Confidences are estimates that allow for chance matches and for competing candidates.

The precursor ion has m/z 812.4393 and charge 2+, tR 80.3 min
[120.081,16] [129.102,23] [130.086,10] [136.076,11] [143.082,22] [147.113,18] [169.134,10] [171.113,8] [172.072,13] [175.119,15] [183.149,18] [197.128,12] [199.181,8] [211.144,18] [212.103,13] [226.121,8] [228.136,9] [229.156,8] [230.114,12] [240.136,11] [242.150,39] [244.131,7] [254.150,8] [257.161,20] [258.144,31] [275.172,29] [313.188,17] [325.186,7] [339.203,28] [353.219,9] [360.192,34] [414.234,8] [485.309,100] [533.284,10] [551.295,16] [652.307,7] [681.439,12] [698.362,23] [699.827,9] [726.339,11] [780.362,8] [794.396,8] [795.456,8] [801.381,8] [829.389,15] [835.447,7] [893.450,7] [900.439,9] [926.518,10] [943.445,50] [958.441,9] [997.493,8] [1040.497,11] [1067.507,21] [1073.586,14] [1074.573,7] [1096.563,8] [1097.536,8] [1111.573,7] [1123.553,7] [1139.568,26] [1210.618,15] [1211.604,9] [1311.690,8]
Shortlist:
- [Carbamyl]-VVATHFMNPVPIQK (confidence 0.90)
Modifications: carbamylation on the N-terminus; Formula: C74H118N20O19S; Explained intensity: 63%; Source protein: 3-hydroxybutyryl-CoA dehydrogenase (SEPCBS57363_005372, A0ABP0DX52); Protein positions: 178-191; Measured neutral mass: 1622.864 Da; Order not shown by the fragments: M7-N8, P11-I12
Assignments: 120.081 is imm F | 129.102 is y1-H2O | 130.086 is y1-NH3 | 143.082 is b1 | 147.113 is y1 | 169.134 is PV-CO internal | 171.113 is VA internal | 183.149 is PI-CO internal | 197.128 is PV internal | 211.144 is PI internal | 212.103 is NP internal | 242.150 is b2 | 257.161 is y2-H2O | 258.144 is y2-NH3 | 275.172 is y2 | 313.188 is b3 | 339.203 is PIQ internal | 414.234 is b4 | 485.309 is y4 | 533.284 is b5-H2O | 551.295 is b5 | 698.362 is b6 | 926.518 is y8 | 943.445 is b8 | 1040.497 is b9 | 1073.586 is y9 | 1111.573 is a10 | 1139.568 is b10 | 1311.690 is y11

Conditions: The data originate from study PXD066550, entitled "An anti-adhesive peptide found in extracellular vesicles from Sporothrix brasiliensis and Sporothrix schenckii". Biological source: Sporothrix sp. Proteins were proteolysed with trypsin. Tandem mass spectra were obtained on Orbitrap Exploris 480 by means of HCD fragmentation.